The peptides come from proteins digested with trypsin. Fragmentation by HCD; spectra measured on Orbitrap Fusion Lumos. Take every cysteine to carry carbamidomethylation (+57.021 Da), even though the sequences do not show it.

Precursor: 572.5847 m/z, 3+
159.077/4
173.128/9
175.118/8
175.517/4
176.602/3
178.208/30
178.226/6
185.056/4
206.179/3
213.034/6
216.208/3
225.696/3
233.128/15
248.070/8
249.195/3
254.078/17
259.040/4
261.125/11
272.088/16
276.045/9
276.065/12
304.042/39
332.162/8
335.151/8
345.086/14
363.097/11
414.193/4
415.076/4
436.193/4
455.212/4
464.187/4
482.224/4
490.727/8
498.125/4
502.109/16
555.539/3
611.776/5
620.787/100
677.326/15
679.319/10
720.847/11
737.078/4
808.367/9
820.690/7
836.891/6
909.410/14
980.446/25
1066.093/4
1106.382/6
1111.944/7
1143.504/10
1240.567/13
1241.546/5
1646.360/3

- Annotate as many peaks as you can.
  175.118 y1; 335.151 y2; 464.187 y3; 679.319 y5; 808.367 y6; 909.410 y7; 455.212 y7²⁺; 980.446 y8; 490.727 y8²⁺; 1143.504 y9; 1240.567 y10; 620.787 y10²⁺; 677.326 y11²⁺; 720.847 y12²⁺; 276.065 b2; 363.097 b3; 611.776 y10-H2O²⁺; 345.086 b3-H2O; 248.070 a2; 233.128 int. PY-CO; 261.125 int. PY; 332.162 int. PYA

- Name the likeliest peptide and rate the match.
  DCSLPYATESKECR - 99%

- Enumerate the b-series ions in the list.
  b2 and b3.

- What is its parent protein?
  Fibulin-1 (FBLN1, F6PLV7), residues 49 to 62.

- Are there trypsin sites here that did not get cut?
  After K11; 1 in total.

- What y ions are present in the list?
  y1, y2, y3, y5, y6, y7, y8, y9, y10, y11 and y12.